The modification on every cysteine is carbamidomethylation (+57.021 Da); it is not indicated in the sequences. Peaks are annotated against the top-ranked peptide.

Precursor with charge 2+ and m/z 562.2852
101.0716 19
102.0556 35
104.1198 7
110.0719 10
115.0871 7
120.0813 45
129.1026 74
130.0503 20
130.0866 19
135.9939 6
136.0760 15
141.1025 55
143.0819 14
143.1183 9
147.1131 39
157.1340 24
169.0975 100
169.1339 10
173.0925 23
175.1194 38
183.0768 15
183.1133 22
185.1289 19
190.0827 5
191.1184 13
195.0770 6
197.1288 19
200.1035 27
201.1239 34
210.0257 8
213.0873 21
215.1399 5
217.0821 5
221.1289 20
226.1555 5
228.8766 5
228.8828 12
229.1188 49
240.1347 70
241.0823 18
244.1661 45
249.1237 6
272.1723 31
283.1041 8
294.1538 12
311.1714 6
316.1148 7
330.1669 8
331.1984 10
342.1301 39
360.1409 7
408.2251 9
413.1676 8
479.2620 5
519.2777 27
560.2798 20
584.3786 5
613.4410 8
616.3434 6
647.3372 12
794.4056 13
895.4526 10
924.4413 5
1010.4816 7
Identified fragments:
y1: 147.1131
y2: 244.1661
y3: 331.1984
y5: 519.2777
y6: 647.3372
y7: 794.4056
y8: 895.4526
y9: 1010.4816
b2: 229.1188
b3: 330.1669
y1-H2O: 129.1026
y1-NH3: 130.0866
y2-H2O: 226.1555
a2: 201.1239
imm(Q): 101.0716
imm(F): 120.0813
Leading candidate: LDTFQSTSPK
Confidence: 99%
PTMs: none | Formula: C49H78N12O18 | Theoretical neutral mass: 1122.5557 Da | Error: +0.1 ppm | Bonds covered: 8 of 9 | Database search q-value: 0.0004 | Protein's organism: Mus musculus | Precursor neutral mass: 1122.556 Da

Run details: The sample was obtained from Mus musculus. The protein sample was treated with trypsin for digestion. Acquisition was done on Q Exactive HF. Processing: isotope clusters collapsed and converted to charge 1; other peaks left as measured.